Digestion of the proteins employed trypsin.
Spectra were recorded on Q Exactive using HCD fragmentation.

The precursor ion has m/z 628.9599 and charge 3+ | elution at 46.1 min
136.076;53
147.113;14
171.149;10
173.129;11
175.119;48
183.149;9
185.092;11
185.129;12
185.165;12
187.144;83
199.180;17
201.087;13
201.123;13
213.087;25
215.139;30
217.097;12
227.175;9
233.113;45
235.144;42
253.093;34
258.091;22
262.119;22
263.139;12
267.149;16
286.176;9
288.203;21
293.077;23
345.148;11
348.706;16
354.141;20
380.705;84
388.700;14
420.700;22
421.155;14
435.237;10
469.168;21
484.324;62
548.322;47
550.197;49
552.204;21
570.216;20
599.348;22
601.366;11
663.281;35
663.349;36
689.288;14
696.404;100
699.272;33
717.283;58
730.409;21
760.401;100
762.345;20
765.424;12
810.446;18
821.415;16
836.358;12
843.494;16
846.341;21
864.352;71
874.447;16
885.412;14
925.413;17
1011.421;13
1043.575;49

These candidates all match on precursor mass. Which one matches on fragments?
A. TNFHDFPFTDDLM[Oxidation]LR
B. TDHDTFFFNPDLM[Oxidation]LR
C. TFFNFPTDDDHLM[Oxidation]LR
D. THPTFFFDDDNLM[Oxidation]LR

TDHDTFFFNPDLM[Oxidation]LR (B). Compare the matched b and y ions: 5 for A, 14 for B, 4 for C and 4 for D.

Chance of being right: 0.99
Matched peaks:
| m/z | ion |
|---|---|
| 175.119 | y1+ |
| 288.203 | y2+ |
| 348.706 | y6-CH4SO++ |
| 354.141 | b3+ |
| 380.705 | y6++ |
| 435.237 | y3+ |
| 469.168 | b4+ |
| 484.324 | y4-CH4SO+ |
| 548.322 | y4+ |
| 552.204 | b5-H2O+ |
| 570.216 | b5+ |
| 599.348 | y5-CH4SO+ |
| 663.349 | y5+ |
| 689.288 | a6+ |
| 696.404 | y6-CH4SO+ |
| 699.272 | b6-H2O+ |
| 717.283 | b6+ |
| 760.401 | y6+ |
| 810.446 | y7-CH4SO+ |
| 836.358 | a7+ |
| 846.341 | b7-H2O+ |
| 864.352 | b7+ |
| 874.447 | y7+ |
| 1011.421 | b8+ |